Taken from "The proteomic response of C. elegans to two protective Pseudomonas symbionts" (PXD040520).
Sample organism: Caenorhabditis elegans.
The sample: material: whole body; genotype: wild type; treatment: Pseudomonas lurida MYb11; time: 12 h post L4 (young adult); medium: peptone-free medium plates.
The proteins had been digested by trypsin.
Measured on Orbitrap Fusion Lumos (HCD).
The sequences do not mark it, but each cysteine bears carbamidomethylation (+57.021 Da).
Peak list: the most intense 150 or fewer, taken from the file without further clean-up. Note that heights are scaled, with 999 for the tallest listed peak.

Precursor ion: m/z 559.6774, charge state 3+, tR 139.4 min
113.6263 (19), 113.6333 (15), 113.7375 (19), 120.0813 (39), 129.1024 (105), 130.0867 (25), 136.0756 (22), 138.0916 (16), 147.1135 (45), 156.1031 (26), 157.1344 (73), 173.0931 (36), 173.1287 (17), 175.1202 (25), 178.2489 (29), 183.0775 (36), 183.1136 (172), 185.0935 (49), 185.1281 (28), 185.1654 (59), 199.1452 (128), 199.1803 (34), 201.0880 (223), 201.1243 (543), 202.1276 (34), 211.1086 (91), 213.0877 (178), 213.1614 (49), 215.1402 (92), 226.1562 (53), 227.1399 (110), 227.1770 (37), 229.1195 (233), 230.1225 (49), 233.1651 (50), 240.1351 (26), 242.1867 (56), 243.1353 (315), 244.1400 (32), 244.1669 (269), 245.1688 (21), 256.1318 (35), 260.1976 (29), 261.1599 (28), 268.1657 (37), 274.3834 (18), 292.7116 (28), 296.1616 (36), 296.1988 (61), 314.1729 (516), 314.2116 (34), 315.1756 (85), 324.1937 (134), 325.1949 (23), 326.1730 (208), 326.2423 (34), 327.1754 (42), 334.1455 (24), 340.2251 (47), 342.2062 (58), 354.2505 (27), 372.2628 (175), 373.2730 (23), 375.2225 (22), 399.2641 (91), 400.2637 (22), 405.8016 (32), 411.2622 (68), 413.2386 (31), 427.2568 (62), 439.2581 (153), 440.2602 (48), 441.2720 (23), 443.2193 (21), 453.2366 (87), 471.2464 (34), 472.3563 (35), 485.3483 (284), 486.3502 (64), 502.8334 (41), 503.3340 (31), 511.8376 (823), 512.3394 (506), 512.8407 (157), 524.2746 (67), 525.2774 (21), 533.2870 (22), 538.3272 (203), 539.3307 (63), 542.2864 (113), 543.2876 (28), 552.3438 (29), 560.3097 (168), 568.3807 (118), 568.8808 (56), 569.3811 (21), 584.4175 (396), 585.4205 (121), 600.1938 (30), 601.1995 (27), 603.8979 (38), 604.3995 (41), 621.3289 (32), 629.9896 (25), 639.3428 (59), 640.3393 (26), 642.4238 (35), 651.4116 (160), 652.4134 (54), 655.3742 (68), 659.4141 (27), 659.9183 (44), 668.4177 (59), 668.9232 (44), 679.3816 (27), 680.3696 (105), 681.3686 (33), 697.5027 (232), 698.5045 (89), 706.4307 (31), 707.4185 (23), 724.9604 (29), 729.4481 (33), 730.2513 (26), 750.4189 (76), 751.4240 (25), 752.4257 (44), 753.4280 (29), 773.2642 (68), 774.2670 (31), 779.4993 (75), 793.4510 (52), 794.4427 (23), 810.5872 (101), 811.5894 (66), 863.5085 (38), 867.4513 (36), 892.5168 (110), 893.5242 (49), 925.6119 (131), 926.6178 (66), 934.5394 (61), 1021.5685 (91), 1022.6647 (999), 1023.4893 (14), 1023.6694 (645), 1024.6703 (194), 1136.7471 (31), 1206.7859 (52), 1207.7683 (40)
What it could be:
1) EVIEAIPDLLVIKPK	very high
Mods: none | Formula: C79H137N17O22 | Backbone bonds with an ion: 13 of 14 | From protein: dTDP-4-dehydrorhamnose 3,5-epimerase (rml-3, Q17993) | Residues: 15-29 | Neutral mass: 1676.010 Da | Residues whose order the peaks leave open: E1-V2
Annotated peaks: 147.1135 (y1), 244.1669 (y2), 372.2628 (y3), 485.3483 (y4), 584.4175 (y5), 292.7116 (y5^2), 697.5027 (y6), 810.5872 (y7), 405.8016 (y7^2), 925.6119 (y8), 1022.6647 (y9), 511.8376 (y9^2), 568.3807 (y10^2), 1206.7859 (y11), 603.8979 (y11^2), 668.4177 (y12^2), 724.9604 (y13^2), 229.1195 (b2), 342.2062 (b3), 471.2464 (b4), 542.2864 (b5), 655.3742 (b6), 752.4257 (b7), 867.4513 (b8), 129.1024 (y1-H2O), 130.0867 (y1-NH3), 226.1562 (y2-H2O), 227.1399 (y2-NH3), 354.2505 (y3-H2O), 502.8334 (y9-H2O^2), 659.4141 (y12-H2O^2), 211.1086 (b2-H2O), 324.1937 (b3-H2O), 453.2366 (b4-H2O), 524.2746 (b5-H2O), 201.1243 (a2), 314.2116 (a3), 157.1344 (int. AI-CO), 173.0931 (int. EA-CO), 183.0775 (int. EA-H2O), 185.0935 (int. PD-CO), 185.1281 (int. AI), 185.1654 (int. VI-CO), 199.1803 (int. LL-CO), 201.0880 (int. EA), 213.0877 (int. PD), 213.1614 (int. VI), 215.1402 (int. IE-CO), 227.1770 (int. LL), 242.1867 (int. IK), 243.1353 (int. IE), 296.1616 (int. IEA-H2O), 314.1729 (int. IEA), 326.1730 (int. IPD), 413.2386 (int. VIEA), 427.2568 (int. IEAI), 439.2581 (int. IPDL), 441.2720 (int. DLLV), 538.3272 (int. PDLLV), 651.4116 (int. PDLLVI), 202.1276 (a2 13C), 230.1225 (b2 13C), 244.1400 (int. IE 13C), 245.1688 (y2 13C), 315.1756 (int. IEA 13C), 325.1949 (b3-H2O 13C), 327.1754 (int. IPD 13C), 440.2602 (int. IPDL 13C), 486.3502 (y4 13C), 503.3340 (y9-H2O^2 13C), 512.3394 (y9^2 13C), 512.8407 (y9^2 13C2), 525.2774 (b5-H2O 13C), 539.3307 (int. PDLLV 13C), 543.2876 (b5 13C), 568.8808 (y10^2 13C), 569.3811 (y10^2 13C2), 585.4205 (y5 13C), 604.3995 (y11^2 13C), 652.4134 (int. PDLLVI 13C), 668.9232 (y12^2 13C), 698.5045 (y6 13C), 753.4280 (b7 13C), 811.5894 (y7 13C), 926.6178 (y8 13C), 1023.6694 (y9 13C), 1024.6703 (y9 13C2)